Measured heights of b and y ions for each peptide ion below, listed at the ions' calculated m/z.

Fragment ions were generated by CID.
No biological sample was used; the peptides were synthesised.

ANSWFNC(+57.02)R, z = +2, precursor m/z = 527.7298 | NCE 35
175.119 5 y1
186.087 15 b2
273.119 10 b3
298.634 1 y4(2+)
335.150 11 y2
391.674 4 y5(2+)
435.190 24 y6(2+)
449.193 40 y3
459.199 8 b4
492.211 11 y7(2+)
596.261 100 y4
606.267 7 b5
720.310 3 b6
782.340 43 y5
869.372 53 y6
880.341 4 b7
983.415 1 y7

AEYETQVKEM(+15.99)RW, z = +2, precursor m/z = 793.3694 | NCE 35
361.198 8 y2
364.150 7 b3
432.723 3 y6(2+)
475.235 1 b8(2+)
493.193 10 b4
508.234 35 y3
547.277 24 y8(2+)
594.241 9 b5
611.798 15 y9(2+)
613.274 3 b10(2+)
637.276 44 y4
691.324 35 b11(2+)
693.330 100 y10(2+)
722.299 18 b6
765.371 54 y5
821.368 19 b7
864.440 34 y6
949.463 7 b8
992.498 18 y7
1078.505 34 b9
1093.546 21 y8
1222.589 4 y9
1225.541 1 b10
1385.652 3 y10

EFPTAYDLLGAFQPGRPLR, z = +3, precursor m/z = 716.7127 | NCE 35
271.182 1 y4(2+)
277.118 5 b2
288.203 1 y2
299.693 1 y5(2+)
348.219 7 y6(2+)
374.171 1 b3
385.256 2 y3
412.248 6 y7(2+)
475.219 1 b4
485.783 7 y8(2+)
521.301 6 y9(2+)
541.357 1 y4
546.256 2 b5
549.812 32 y10(2+)
598.378 1 y5
606.354 12 y11(2+)
662.896 14 y12(2+)
695.431 4 y6
709.319 1 b6
720.410 2 y13(2+)
801.941 100 y14(2+)
823.490 1 y7
824.346 1 b7
837.460 27 y15(2+)
882.441 1 b16(2+)
887.984 21 y16(2+)
936.510 89 y17(2+)
937.430 36 b8
987.510 1 b18(2+)
1041.595 1 y9
1050.514 1 b9
1098.617 1 y10
1107.536 1 b10
1178.573 1 b11
1211.701 1 y11
1439.812 1 y13

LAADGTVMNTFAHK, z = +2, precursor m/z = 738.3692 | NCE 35
256.166 3 b3
284.172 6 y2
355.209 11 y3
371.193 14 b4
424.708 2 y7(2+)
428.214 3 b5
474.242 3 y8(2+)
502.277 14 y4
524.766 3 y9(2+)
529.262 5 b6
553.277 24 y10(2+)
603.325 13 y5
610.790 45 y11(2+)
628.330 17 b7
646.309 85 y12(2+)
665.316 7 b13(2+)
681.827 29 y13(2+)
717.368 35 y6
759.371 3 b8
848.408 100 y7
873.413 4 b9
947.477 59 y8
974.461 4 b10
1048.524 18 y9
1105.546 46 y10
1121.530 3 b11
1192.567 3 b12
1220.573 14 y11
1291.610 11 y12
1329.626 11 b13
1362.647 1 y13

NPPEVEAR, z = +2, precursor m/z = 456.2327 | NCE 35
175.119 2 y1
212.103 17 b2
246.156 14 y2
309.156 1 b3
350.685 100 y6(2+)
375.199 8 y3
399.211 91 y7(2+)
438.198 4 b4
474.267 7 y4
537.267 1 b5
603.310 5 y5
666.309 6 b6
700.362 80 y6
737.346 1 b7
797.415 1 y7

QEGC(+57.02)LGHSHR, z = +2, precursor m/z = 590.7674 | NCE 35
175.119 11 y1
258.108 24 b2
297.149 16 y5(2+)
312.178 14 y2
315.130 17 b3
353.691 5 y6(2+)
399.210 7 y3
433.706 11 y7(2+)
462.217 49 y8(2+)
475.161 100 b4
536.269 26 y4
593.290 1 y5
645.266 9 b6
706.374 20 y6
782.325 8 b7
866.405 3 y7
869.357 10 b8
923.426 1 y8
1006.416 14 b9
1052.469 24 y9

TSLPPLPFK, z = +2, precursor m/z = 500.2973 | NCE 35
147.113 1 y1
189.087 5 b2
294.181 1 y2
301.189 1 y5(2+)
302.171 9 b3
349.715 22 y6(2+)
391.234 8 y3
399.224 1 b4
406.257 36 y7(2+)
504.318 1 y4
601.371 6 y5
609.361 7 b6
698.424 100 y6
706.413 1 b7
811.508 13 y7
853.482 1 b8
898.540 1 y8

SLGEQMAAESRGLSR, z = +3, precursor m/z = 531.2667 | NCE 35
175.119 1 y1
188.121 1 y3(2+)
201.123 5 b2
258.145 1 b3
262.151 1 y2
294.682 1 y5(2+)
338.198 1 y6(2+)
375.235 1 y3
387.187 1 b4
402.720 2 y7(2+)
432.257 1 y4
438.238 2 y8(2+)
473.757 3 y9(2+)
515.246 1 b5
539.277 4 y10(2+)
580.772 1 b11(2+)
588.358 1 y5
603.306 8 y11(2+)
609.283 1 b12(2+)
646.286 1 b6
665.825 1 b13(2+)
667.828 3 y12(2+)
675.390 1 y6
696.338 100 y13(2+)
709.341 1 b14(2+)
717.324 1 b7
752.880 1 y14(2+)
788.361 1 b8
804.432 1 y7
875.469 1 y8
917.403 1 b9
946.506 1 y9

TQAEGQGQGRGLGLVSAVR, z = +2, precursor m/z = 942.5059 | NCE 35
274.187 1 y2
301.151 1 b3
345.224 2 y3
430.193 1 b4
432.257 6 y4
436.272 1 y9(2+)
487.215 1 b5
507.242 1 b10(2+)
514.322 1 y10(2+)
531.325 4 y5
592.294 1 b12(2+)
606.862 1 y12(2+)
615.273 1 b6
620.805 1 b13(2+)
635.373 4 y13(2+)
644.409 3 y6
677.347 2 b14(2+)
699.402 3 y14(2+)
701.430 10 y7
726.881 1 b15(2+)
727.913 100 y15(2+)
770.397 1 b16(2+)
792.434 4 y16(2+)
800.353 2 b8
805.916 1 b17(2+)
814.515 5 y8
827.953 10 y17(2+)
855.450 2 b18(2+)
857.375 2 b9
871.536 24 y9
1013.476 11 b10
1027.637 1 y10
1070.497 2 b11
1084.659 1 y11
1183.581 4 b12
1212.717 1 y12
1240.603 2 b13
1269.739 1 y13
1353.687 4 b14
1397.797 1 y14
1452.755 8 b15
1454.819 1 y15
1539.787 2 b16
1583.861 1 y16
1610.824 2 b17
1654.898 1 y17
1709.893 13 b18

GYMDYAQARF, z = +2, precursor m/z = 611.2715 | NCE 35
221.092 3 b2
322.187 9 y2
352.133 2 b3
378.195 1 y6(2+)
393.224 14 y3
467.159 6 b4
501.229 15 y8(2+)
521.283 34 y4
528.732 100 b9(2+)
582.761 7 y9(2+)
592.320 27 y5
630.223 14 b5
701.260 10 b6
755.383 9 y6
829.319 10 b7
870.410 11 y7
900.356 7 b8
1001.451 7 y8
1056.457 16 b9
1164.514 1 y9

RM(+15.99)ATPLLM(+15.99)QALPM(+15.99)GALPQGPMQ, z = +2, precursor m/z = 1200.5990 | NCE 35
375.170 1 y3
375.181 1 b3
432.191 3 y4
476.229 4 b4
560.250 2 y5
573.281 1 b5
657.302 64 y6
686.365 3 b6
770.387 12 y7
780.391 1 b14(2+)
799.449 4 b7
815.909 2 b15(2+)
841.424 1 y8
872.451 3 b16(2+)
898.445 3 y9
946.485 5 b8
985.007 5 b18(2+)
1013.518 8 b19(2+)
1045.480 5 y10
1074.543 6 b9
1127.564 13 b21(2+)
1142.533 100 y11
1145.581 11 b10
1255.617 10 y12
1258.665 92 b11
1326.654 4 y13
1355.717 1 b12
1454.713 2 y14
1502.753 5 b13
1559.774 2 b14
1601.748 4 y15
1630.811 9 b15
1714.833 3 y16
1743.895 76 b16
1827.917 1 y17
1840.948 1 b17
1924.969 5 y18
1969.007 4 b18

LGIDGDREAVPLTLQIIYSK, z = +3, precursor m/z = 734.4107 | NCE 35
234.145 2 y2
255.650 1 y4(2+)
284.197 1 b3
312.192 1 y5(2+)
364.190 1 b7(2+)
376.221 1 y6(2+)
397.208 15 y3
399.224 2 b4
432.763 1 y7(2+)
456.245 1 b5
464.230 6 b9(2+)
483.287 1 y8(2+)
510.292 7 y4
513.764 18 b10(2+)
562.291 6 b11(2+)
571.272 4 b6
588.355 100 y10(2+)
618.833 3 b12(2+)
623.376 7 y5
637.890 5 y11(2+)
669.357 12 b13(2+)
673.408 3 y12(2+)
725.899 13 b14(2+)
727.373 1 b7
751.435 9 y6
789.928 9 b15(2+)
846.470 20 b16(2+)
856.416 2 b8
864.519 8 y7
873.493 5 y15(2+)
903.012 13 b17(2+)
927.453 7 b9
959.518 5 y17(2+)
965.567 14 y8
984.544 12 b18(2+)
1016.060 4 y18(2+)
1026.521 51 b10
1044.570 3 y19(2+)
1078.651 2 y9
1123.574 1 b11
1175.703 20 y10
1236.658 1 b12
1274.772 1 y11
1337.706 1 b13
1345.809 1 y12
1450.790 1 b14
1578.849 1 b15
1630.953 1 y14
1918.028 1 y17

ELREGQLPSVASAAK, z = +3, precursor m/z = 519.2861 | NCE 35
147.113 1 y1
188.613 1 y4(2+)
200.121 1 b3(2+)
218.150 1 y2
224.132 1 y5(2+)
243.134 1 b2
264.642 1 b4(2+)
273.666 1 y6(2+)
289.187 1 y3
293.153 1 b5(2+)
317.182 1 y7(2+)
357.182 11 b6(2+)
365.708 100 y8(2+)
376.219 3 y4
413.725 36 b7(2+)
422.250 9 y9(2+)
447.256 9 y5
462.251 5 b8(2+)
486.280 1 y10(2+)
505.767 3 b9(2+)
514.790 1 y11(2+)
528.278 1 b4
546.325 9 y6
555.301 3 b10(2+)
579.312 1 y12(2+)
585.299 1 b5
633.357 9 y7
634.336 3 b12(2+)
657.362 6 y13(2+)
669.854 1 b13(2+)
705.373 2 b14(2+)
713.358 16 b6
730.409 93 y8
826.442 33 b7
843.493 3 y9
923.495 1 b8
1010.527 1 b9
1028.573 1 y11
1109.595 1 b10
1157.616 1 y12